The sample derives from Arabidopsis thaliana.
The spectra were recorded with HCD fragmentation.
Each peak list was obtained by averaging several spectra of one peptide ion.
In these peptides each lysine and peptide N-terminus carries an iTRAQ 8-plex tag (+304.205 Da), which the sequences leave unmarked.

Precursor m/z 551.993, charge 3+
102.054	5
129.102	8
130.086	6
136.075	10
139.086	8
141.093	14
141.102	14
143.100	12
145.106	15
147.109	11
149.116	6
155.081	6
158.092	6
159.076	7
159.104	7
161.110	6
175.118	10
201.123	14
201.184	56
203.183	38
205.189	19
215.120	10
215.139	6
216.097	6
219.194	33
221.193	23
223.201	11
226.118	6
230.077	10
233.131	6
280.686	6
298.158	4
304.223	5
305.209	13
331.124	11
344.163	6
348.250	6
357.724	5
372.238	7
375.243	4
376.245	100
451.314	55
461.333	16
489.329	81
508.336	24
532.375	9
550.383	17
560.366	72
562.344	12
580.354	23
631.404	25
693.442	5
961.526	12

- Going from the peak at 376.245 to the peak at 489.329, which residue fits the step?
  That is a gap of 113.084, so it matches leucine or isoleucine (L/I) (residue mass 113.084).

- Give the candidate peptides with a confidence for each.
  ALAATGGDLEK
Chance of being right: 0.99

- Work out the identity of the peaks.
  - 376.245: b1
- 489.329: b2
- 560.366: b3
- 451.314: y1
- 631.404: b4
- 580.354: y2
- 461.333: a2
- 305.209: whole tag
- 961.526: b8
- 562.344: y2-H2O
- 331.124: internal-TGGD
- 230.077: internal-GGD
- 532.375: a3
- 159.076: internal-TG
- 348.250: a1
- 216.097: internal-TGG
- 102.054: Imm-E
- 693.442: y3

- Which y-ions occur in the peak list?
  y1, y2 and y3.

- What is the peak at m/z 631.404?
  The peak at m/z 631.404 is assigned to b4, which represents the first 4 residues (ALAA), charge 1+.

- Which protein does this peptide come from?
  Polyprotein of EF-Ts, chloroplastic (PETs, Q9SZD6), residues 779 to 789.

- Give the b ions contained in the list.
  b1, b2, b3, b4 and b8.